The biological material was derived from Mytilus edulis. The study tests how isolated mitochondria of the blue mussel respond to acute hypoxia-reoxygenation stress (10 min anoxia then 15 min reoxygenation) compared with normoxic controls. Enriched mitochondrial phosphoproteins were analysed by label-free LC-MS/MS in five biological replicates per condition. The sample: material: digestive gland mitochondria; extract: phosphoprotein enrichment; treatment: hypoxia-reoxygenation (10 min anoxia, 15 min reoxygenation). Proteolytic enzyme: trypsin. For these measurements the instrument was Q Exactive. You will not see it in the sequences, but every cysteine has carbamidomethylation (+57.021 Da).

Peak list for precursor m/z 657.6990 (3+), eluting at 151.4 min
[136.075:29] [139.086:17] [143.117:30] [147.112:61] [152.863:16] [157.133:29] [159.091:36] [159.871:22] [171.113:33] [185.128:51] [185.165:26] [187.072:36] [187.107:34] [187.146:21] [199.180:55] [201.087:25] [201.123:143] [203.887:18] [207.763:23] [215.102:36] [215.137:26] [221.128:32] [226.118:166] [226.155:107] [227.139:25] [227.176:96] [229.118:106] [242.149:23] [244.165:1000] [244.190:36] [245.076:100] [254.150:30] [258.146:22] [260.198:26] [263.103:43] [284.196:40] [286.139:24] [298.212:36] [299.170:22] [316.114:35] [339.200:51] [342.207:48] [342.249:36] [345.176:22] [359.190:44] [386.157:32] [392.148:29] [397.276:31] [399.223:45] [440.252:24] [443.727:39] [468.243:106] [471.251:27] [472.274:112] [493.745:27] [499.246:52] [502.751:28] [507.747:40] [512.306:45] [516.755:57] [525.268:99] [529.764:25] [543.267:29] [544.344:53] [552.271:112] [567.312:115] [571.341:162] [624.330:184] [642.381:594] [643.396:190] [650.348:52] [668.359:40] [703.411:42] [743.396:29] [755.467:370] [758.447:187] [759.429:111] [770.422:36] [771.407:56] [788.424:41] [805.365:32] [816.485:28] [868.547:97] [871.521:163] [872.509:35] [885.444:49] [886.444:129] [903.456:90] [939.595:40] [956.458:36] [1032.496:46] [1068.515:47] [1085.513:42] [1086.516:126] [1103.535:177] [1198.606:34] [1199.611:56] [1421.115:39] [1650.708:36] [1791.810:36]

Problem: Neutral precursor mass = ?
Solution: 1970.075 Da, where the mass equals 3 times (m/z − 1.00728).

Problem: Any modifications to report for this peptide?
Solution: No, nothing to report.

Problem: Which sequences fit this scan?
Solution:
1. QGLKDVFDEALIAVLDPK - almost certain

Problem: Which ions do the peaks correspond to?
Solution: internal GL-CO 143.117 | y1 147.112 | internal AL-CO 157.133 | internal GL 171.113 | internal AL 185.128 | internal DV-CO 187.107 | internal LI-CO 199.180 | internal EA 201.087 | internal LD-CO 201.123 | internal DV 215.102 | y2-H2O 226.155 | y2-NH3 227.139 | internal LI 227.176 | internal LD 229.118 | y2 244.165 | internal DE 245.076 | internal FD 263.103 | internal IAV 284.196 | internal ALI 298.212 | b3 299.170 | internal DEA 316.114 | y3 359.190 | internal AVLD 399.223 | y4 472.274 | b9-H2O++ 507.747 | b9++ 516.755 | b5-NH3 525.268 | b10-H2O++ 543.267 | b10++ 552.271 | y5 571.341 | b6-NH3 624.330 | y6 642.381 | y7 755.467 | b7-H2O 770.422 | b7-NH3 771.407 | b7 788.424 | y8 868.547 | b8-H2O 885.444 | b8 903.456 | b9 1032.496 | b10-NH3 1086.516 | b10 1103.535 | b11-H2O 1198.606

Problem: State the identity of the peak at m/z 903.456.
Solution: The m/z 903.456 peak is b8, meaning the first 8 residues (QGLKDVFD), charge 1+.

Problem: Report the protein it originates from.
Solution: CDC42 (MEDL_1716, A0A8S3PQX7), residues 169 to 186.